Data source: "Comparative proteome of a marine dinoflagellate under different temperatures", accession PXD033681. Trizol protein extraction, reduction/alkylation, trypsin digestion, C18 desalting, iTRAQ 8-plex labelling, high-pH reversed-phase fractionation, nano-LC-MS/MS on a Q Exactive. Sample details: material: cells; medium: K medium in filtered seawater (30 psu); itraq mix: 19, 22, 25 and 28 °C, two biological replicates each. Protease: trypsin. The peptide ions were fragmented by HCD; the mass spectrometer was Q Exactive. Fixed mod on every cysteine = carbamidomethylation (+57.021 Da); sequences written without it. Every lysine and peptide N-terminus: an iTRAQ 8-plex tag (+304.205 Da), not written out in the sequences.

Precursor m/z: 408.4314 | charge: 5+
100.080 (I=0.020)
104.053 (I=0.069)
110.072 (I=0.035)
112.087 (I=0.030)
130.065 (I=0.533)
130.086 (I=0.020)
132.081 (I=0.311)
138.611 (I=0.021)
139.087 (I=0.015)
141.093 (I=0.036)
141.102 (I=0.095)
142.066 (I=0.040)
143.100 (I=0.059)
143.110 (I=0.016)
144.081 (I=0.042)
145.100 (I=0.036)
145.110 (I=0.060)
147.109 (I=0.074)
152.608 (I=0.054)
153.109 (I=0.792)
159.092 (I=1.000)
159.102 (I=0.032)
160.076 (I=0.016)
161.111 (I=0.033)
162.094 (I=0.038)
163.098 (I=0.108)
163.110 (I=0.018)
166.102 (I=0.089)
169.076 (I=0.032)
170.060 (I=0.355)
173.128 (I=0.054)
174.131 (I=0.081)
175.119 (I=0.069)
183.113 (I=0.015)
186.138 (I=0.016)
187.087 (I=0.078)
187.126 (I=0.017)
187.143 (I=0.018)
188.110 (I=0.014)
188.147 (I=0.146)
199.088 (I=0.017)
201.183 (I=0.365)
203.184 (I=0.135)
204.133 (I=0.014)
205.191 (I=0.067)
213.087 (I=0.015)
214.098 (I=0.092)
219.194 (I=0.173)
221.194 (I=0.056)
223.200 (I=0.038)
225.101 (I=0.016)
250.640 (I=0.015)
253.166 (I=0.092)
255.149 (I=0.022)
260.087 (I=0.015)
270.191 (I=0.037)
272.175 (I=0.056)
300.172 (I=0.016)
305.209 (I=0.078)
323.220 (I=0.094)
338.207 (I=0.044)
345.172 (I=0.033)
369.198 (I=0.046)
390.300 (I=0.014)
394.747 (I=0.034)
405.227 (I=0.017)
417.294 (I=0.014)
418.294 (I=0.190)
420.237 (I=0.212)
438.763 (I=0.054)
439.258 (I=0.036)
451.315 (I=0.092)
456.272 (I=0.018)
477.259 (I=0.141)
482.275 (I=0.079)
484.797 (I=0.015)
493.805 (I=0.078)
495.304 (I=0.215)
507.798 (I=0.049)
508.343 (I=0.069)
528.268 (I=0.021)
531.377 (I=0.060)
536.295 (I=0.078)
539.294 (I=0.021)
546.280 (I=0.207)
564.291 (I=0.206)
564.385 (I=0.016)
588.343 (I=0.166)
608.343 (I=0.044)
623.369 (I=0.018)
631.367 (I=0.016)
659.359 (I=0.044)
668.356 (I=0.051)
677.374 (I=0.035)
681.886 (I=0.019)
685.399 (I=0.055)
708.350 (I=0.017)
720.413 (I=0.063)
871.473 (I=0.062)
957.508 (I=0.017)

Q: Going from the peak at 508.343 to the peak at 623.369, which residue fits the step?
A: The two peaks differ by 115.026; this matches aspartate (D), residue mass 115.027.

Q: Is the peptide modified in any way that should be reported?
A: The answer is no.

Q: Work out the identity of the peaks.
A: imm(R-NH3) at 112.087; imm(W) at 159.092; cleaved tag at 305.209; b1 at 420.237; y5++ at 438.763; y1 at 451.315; int. WLR at 456.272; b2 at 477.259; y6++ at 495.304; y2 at 508.343; a3 at 536.295; b3-H2O at 546.280; b3 at 564.291; y7++ at 588.343; y3 at 623.369; b4-H2O at 659.359; b4 at 677.374; y4 at 720.413

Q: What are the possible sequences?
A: {"DGSLWWLRPDGK": "99%"}